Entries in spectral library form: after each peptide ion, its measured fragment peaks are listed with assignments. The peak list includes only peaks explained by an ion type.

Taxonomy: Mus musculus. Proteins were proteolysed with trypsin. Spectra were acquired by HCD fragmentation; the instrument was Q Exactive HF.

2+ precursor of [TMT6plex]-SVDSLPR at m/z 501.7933
531.298 [1.00] b3, 472.288 [0.97] y4, 255.145 [0.94] y2-NH3, 618.330 [0.76] b4, 230.170 [0.70] whole tag, 175.119 [0.61] y1,
272.172 [0.32] y2, 158.092 [0.29] y1-NH3, 317.202 [0.27] b1, 703.419 [0.25] a5, 600.320 [0.19] b4-H2O, 416.270 [0.17] b2,
731.413 [0.15] b5, 590.335 [0.14] a4, 289.207 [0.10] a1, 587.314 [0.07] y5, 388.276 [0.07] a2, 302.135 [0.05] int(VDS),
157.108 [0.04] y1-H2O, 686.382 [0.04] y6, 368.229 [0.04] y3-NH3
Est. probability: 99%

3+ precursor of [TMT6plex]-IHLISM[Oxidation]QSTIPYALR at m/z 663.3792
480.313 [1.00] b2, 619.356 [0.54] y5, 593.398 [0.45] b3, 343.254 [0.33] b1, 332.161 [0.28] int(PYA), 175.119 [0.28] y1,
230.170 [0.26] whole tag, 706.481 [0.17] b4, 261.124 [0.17] int(PY), 315.260 [0.17] a1, 452.318 [0.16] a2, 233.129 [0.16] int(PY-CO),
833.488 [0.15] y7, 602.329 [0.13] y5-NH3, 920.521 [0.11] y8, 271.176 [0.10] y2-NH3, 565.403 [0.09] a3, 388.256 [0.09] b5-H2O++,
297.202 [0.08] b3++, 1048.577 [0.08] y9, 793.512 [0.08] b5, 240.660 [0.08] b2++, 732.440 [0.08] y6, 342.214 [0.07] y3-NH3,
235.075 [0.07] int(SM[Oxidation]), 359.240 [0.06] y3, 251.150 [0.06] int(HL), 522.304 [0.06] y4, 1218.647 [0.05] y11-CH4SO, 445.245 [0.05] int(IPYA),
1032.554 [0.03] y9-NH3 iso1, 1031.550 [0.03] y9-NH3, 158.092 [0.03] y1-NH3, 678.487 [0.03] a4, 775.502 [0.03] b5-H2O, 417.249 [0.02] y7++,
288.203 [0.02] y2, 363.133 [0.02] int(SM[Oxidation]Q), 364.234 [0.02] int(HLI)
Est. probability: 99%

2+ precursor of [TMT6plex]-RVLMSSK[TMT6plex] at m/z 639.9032
230.170 [1.00] whole tag, 631.389 [0.34] p-NH3++, 386.271 [0.27] b1, 581.397 [0.19] b3-NH3, 376.275 [0.16] y1, 893.533 [0.15] y6,
468.313 [0.15] b2-NH3, 794.463 [0.13] y5, 681.380 [0.11] y4, 550.340 [0.11] y3, 712.439 [0.10] b4-NH3, 463.308 [0.09] y2,
799.469 [0.08] b5-NH3
Est. probability: 99%